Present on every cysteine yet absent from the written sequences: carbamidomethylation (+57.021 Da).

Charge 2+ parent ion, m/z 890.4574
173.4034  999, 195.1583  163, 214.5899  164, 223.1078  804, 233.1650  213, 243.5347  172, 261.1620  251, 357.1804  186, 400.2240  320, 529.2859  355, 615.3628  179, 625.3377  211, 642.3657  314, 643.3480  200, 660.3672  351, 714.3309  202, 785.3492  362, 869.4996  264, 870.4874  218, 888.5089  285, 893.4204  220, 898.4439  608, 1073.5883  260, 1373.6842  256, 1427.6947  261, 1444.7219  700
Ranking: {"TLNAFLGGLWQDGALFG": "strong"}
Elemental formula: C84H122N20O23
Theoretical neutral mass: 1778.8992 Da
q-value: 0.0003
Source protein: Phage tail sheath protein (FEAC_28460, A0A0D8FR14)
Protein positions: 452-468
Protein's organism: Ferrimicrobium acidiphilum
Cleavage: one end was not made by the enzyme
Identified fragments:
y2+ 223.1078
b14+ 1444.7219
b5-H2O+ 529.2859
b6+ 660.3672
b4+ 400.2240
b6-H2O+ 642.3657
b9-H2O+ 869.4996
b14-NH3+ 1427.6947
b10+ 1073.5883
b13+ 1373.6842
internal FL 261.1620
y8+ 893.4204
b9-NH3+ 870.4874
internal FL-CO 233.1650
b6-NH3+ 643.3480

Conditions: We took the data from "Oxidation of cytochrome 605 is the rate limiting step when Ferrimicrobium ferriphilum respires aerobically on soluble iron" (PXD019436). The sample material stems from Ferrimicrobium acidiphilum DSM 19497. Conditions of this sample: strain: DSM 19497; material: cells. The digest was prepared with trypsin. Fragment spectra were generated by HCD and measured on Orbitrap Fusion.